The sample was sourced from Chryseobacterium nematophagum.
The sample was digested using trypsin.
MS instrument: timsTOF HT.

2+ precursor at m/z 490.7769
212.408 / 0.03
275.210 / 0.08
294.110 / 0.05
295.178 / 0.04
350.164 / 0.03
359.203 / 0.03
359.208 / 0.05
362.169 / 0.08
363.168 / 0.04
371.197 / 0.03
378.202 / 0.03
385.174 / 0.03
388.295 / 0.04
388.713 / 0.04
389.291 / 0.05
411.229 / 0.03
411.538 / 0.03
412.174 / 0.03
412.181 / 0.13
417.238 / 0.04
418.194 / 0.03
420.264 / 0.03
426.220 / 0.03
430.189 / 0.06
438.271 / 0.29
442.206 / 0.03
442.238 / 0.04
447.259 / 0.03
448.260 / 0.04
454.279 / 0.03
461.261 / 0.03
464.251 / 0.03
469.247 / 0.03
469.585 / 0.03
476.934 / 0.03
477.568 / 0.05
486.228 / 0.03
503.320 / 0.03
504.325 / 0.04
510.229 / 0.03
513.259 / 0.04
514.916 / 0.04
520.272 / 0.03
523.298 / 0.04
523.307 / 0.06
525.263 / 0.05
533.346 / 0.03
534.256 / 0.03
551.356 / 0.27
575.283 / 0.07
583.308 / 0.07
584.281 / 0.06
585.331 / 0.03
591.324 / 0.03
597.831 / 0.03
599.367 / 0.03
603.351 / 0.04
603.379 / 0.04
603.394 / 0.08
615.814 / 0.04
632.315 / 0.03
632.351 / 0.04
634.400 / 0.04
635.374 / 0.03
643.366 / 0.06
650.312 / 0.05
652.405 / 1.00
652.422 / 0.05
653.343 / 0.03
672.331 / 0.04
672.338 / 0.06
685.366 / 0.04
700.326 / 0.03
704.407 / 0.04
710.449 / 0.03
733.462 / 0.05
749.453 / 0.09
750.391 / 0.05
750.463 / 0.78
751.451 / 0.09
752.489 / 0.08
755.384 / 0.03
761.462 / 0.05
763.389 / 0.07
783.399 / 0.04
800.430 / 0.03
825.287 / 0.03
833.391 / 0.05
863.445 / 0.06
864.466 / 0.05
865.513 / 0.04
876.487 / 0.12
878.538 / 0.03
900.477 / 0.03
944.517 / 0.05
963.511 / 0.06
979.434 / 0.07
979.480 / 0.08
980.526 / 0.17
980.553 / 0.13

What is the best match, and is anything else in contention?
DNVTIYKK, 99%

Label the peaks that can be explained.
275.210 = y2 +KK; 438.271 = y3 +Y; 551.356 = y4 +I; 652.405 = y5 +T; 865.513 = y7 +NV; 430.189 = b4; 420.264 = y3-H2O; 533.346 = y4-H2O; 634.400 = y5-H2O; 635.374 = y5-NH3; 733.462 = y6-H2O; 412.181 = b4-H2O; 525.263 = b5-H2O; 378.202 = internal TIY

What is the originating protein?
Uncharacterized protein (D1632_12930, A0A3M7L6Z3), residues 129 to 136; it is shared, with other genes numbering 1.

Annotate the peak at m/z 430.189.
m/z 430.189 corresponds to b4, i.e. the first 4 residues (DNVT), charge 1+.

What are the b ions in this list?
b4.

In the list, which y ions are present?
y2, y3, y4, y5 and y7.